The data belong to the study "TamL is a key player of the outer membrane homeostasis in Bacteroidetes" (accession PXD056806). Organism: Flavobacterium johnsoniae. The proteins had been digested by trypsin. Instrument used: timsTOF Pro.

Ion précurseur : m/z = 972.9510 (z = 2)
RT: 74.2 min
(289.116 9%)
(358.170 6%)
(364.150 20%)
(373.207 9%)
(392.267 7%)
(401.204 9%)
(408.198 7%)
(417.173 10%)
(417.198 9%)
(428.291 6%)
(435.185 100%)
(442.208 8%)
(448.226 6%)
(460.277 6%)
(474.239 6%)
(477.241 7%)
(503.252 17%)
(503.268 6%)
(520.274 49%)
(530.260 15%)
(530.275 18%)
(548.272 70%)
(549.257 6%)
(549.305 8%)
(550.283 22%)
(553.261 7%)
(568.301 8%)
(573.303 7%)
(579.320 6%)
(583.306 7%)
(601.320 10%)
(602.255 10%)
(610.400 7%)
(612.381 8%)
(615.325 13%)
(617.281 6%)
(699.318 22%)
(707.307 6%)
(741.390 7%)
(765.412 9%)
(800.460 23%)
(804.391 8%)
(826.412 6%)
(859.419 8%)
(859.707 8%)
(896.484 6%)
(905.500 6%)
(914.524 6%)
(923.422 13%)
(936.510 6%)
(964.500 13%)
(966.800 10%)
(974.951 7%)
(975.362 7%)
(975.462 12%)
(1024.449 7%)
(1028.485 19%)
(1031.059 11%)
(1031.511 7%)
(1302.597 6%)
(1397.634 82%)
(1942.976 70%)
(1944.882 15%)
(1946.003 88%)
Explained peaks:
- 923.422: y7
- 1024.449: y8
- 1397.634: y11
- 699.318: y11²⁺
- 364.150: b3
- 435.185: b4
- 548.272: b5
- 417.173: b4-H2O
- 530.260: b5-H2O
- 520.274: a5
- 1944.882: precursor
- 401.204: internal-SEAI
Possible sequences:
  FSEAIPFETTDSFYYK (90%)
Matched intensity: 41%
Protein: LETM1-like protein (SAMN05444388_102318, A0A1M6XAK3)
Protein positions: 19-34
Protein's organism: Flavobacterium johnsoniae
Precursor neutral mass: 1943.887 Da
Stretches of unproven order: F1-E3, P6-E8, T10-K16